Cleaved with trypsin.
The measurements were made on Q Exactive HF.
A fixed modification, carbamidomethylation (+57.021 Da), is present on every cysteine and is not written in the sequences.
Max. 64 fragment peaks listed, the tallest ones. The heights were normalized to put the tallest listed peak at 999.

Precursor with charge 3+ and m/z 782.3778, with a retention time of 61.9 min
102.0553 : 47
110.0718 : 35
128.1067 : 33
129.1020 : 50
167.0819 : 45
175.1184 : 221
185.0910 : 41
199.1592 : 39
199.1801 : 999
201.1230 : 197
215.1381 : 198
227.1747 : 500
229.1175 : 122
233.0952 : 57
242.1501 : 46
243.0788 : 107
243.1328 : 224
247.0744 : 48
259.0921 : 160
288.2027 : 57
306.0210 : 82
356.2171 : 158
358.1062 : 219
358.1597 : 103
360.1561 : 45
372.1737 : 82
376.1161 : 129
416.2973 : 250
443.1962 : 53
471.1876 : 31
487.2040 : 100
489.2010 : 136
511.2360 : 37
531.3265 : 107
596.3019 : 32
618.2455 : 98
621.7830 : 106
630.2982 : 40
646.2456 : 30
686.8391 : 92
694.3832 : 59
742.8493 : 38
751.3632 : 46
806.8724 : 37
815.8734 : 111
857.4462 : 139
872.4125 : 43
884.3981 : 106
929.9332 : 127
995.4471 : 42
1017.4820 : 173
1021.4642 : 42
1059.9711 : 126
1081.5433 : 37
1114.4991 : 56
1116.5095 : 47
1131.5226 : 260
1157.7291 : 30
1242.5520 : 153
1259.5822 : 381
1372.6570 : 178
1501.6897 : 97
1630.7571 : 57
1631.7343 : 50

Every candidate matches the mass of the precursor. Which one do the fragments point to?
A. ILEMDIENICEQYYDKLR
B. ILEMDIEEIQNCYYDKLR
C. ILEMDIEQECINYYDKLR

Answer: B, ILEMDIEEIQNCYYDKLR. Per candidate, the matched b and y ions number 17 for A, 23 for B and 17 for C.

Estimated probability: 99%
Peak assignments:
| m/z | ion |
|---|---|
| 102.0553 | imm E |
| 175.1184 | y1 |
| 199.1801 | a2 |
| 201.1230 | internal DI-CO |
| 215.1381 | internal LE-CO |
| 227.1747 | b2 |
| 229.1175 | internal DI |
| 242.1501 | internal IQ |
| 243.1328 | internal LE |
| 247.0744 | internal MD |
| 259.0921 | internal EE |
| 288.2027 | y2 |
| 356.2171 | b3 |
| 358.1062 | internal EMD-H2O |
| 358.1597 | internal DIE |
| 360.1561 | internal MDI |
| 372.1737 | internal IEE |
| 376.1161 | internal EMD |
| 416.2973 | y3 |
| 487.2040 | internal DIEE |
| 489.2010 | internal LEMD |
| 531.3265 | y4 |
| 621.7830 | y9-NH3^2 |
| 630.2982 | y9^2 |
| 686.8391 | y10^2 |
| 694.3832 | y5 |
| 742.8493 | y11-NH3^2 |
| 751.3632 | y11^2 |
| 806.8724 | y12-H2O^2 |
| 815.8734 | y12^2 |
| 857.4462 | y6 |
| 872.4125 | y13^2 |
| 929.9332 | y14^2 |
| 995.4471 | y15^2 |
| 1017.4820 | y7 |
| 1059.9711 | y16^2 |
| 1114.4991 | y8-NH3 |
| 1116.5095 | y17^2 |
| 1131.5226 | y8 |
| 1242.5520 | y9-NH3 |
| 1259.5822 | y9 |
| 1372.6570 | y10 |
| 1501.6897 | y11 |
| 1630.7571 | y12 |